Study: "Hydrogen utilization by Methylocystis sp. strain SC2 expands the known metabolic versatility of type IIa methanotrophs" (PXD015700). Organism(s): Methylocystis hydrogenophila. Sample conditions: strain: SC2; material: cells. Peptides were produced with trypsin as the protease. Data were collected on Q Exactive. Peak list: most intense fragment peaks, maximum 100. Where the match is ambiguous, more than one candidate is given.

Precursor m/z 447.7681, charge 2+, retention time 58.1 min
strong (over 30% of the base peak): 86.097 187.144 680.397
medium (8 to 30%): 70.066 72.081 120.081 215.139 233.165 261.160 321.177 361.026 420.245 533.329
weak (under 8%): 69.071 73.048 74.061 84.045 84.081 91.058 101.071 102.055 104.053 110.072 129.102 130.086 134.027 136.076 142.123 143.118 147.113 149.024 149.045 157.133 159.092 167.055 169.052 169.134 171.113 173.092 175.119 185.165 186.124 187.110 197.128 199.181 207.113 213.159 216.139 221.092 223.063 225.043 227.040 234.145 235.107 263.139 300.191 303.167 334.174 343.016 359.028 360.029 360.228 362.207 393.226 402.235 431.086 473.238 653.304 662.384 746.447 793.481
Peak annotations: 147.11 -> y(1) +K; 234.15 -> y(2) +S; 321.18 -> y(3) +S; 420.25 -> y(4) +V; 533.33 -> y(5) +I; 680.40 -> y(6) +F; 793.48 -> y(7) +L; 215.14 -> b(2) +TL; 362.21 -> b(3) +F; 129.10 -> y(1)-H2O; 130.09 -> y(1)-NH3; 303.17 -> y(3)-H2O; 402.24 -> y(4)-H2O; 662.38 -> y(6)-H2O; 197.13 -> b(2)-H2O; 74.06 -> a(1); 187.14 -> a(2); 185.17 -> IV-CO internal; 213.16 -> IV internal; 233.17 -> LF-CO internal; 261.16 -> LF internal; 300.19 -> IVS internal; 360.23 -> FIV internal; 72.08 -> immonium V; 84.08 -> immonium K-NH3; 86.10 -> immonium L/I; 120.08 -> immonium F
Shortlist:
1) TLFIVSSK: 99%
Mods: none | Chemical formula: C42H71N9O12 | Monoisotopic mass: 893.5222 Da | Precursor error: -0.6 ppm | Bonds covered: 7 of 7 | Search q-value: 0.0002 | Protein: Glucose-6-phosphate isomerase (pgi, A0A9W6LRK3) | Observed mass: 893.522 Da